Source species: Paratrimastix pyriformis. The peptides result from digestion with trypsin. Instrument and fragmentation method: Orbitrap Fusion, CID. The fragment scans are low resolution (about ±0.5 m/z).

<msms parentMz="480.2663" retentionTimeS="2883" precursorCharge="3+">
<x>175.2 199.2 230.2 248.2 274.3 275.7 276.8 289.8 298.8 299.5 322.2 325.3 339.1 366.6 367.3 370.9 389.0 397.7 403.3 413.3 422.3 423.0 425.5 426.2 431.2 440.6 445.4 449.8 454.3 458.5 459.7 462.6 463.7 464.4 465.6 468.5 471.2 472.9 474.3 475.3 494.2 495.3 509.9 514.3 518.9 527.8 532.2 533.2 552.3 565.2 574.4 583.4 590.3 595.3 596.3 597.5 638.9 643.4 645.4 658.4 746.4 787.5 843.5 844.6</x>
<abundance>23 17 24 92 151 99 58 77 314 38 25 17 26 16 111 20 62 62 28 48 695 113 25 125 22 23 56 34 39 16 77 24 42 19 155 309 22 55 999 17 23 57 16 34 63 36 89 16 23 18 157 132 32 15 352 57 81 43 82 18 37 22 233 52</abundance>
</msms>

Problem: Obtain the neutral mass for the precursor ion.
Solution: Using (m/z − 1.00728) × 3, the mass is 1437.777 Da.

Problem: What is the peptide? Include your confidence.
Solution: [TMT6plex]-HQTPTLEEVR - 99%

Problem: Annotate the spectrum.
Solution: 175.2 is y1 | 274.3 is y2 | 403.3 is y3 | 532.2 is y4 | 645.4 is y5 | 746.4 is y6 | 843.5 is y7 | 422.3 is y7++ | 472.9 is y8++ | 367.3 is b1 | 495.3 is b2 | 248.2 is b2++ | 596.3 is b3 | 298.8 is b3++ | 397.7 is b5++ | 454.3 is b6++ | 518.9 is b7++ | 583.4 is b8++ | 514.3 is y4-H2O | 574.4 is b8-H2O++ | 474.3 is parent-H2O+++ | 533.2 is y4 isotope | 597.5 is b3 isotope | 844.6 is y7 isotope

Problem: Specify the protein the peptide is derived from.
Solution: Hydrogenase maturase (PAPYR_1252, A0ABQ8UWZ2), residues 35 to 44.

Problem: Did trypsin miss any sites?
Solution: No.